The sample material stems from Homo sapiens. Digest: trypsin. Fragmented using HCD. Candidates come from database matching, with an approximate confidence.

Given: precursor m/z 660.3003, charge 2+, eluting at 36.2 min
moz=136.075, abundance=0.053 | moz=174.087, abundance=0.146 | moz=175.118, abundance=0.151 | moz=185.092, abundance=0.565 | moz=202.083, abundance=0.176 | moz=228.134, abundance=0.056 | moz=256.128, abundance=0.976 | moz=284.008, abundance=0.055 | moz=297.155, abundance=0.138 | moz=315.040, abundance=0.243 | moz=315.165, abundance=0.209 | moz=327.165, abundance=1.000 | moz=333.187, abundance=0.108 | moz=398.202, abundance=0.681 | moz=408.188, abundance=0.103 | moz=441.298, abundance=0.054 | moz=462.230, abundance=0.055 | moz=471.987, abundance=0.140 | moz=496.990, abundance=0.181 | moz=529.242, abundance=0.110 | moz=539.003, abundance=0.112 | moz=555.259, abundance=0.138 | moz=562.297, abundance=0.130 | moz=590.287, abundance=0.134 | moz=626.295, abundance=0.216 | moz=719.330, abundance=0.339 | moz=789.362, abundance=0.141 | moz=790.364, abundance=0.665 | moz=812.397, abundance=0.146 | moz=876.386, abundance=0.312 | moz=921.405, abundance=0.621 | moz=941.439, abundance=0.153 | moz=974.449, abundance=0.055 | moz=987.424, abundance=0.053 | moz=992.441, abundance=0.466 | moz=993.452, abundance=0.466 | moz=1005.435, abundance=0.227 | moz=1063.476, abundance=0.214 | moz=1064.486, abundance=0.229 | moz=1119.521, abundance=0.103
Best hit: [+43.0058]-AAAAAMAEQESAR
P(correct): 0.99
Formula: C51H86N18O21S
Calculated mass: 1318.5936 Da
Species: Homo sapiens
Order not shown by the fragments: A1-A3, S11-A12
Ion assignments: y1 175.12; y3 333.19; y4 462.23; y5 590.29; y6 719.33; y7 790.36; y8 921.41; b10 987.42; y9 992.44; y9+i 993.45; y10 1063.48; y10+i 1064.49
Probably co-isolated: NSLESYAFNM[+15.9949]K [z=2] - b2 202.08; b3 315.17; y3 408.19; y4 555.26; y5 626.30; y6 789.36; y7 876.39; y8 1005.44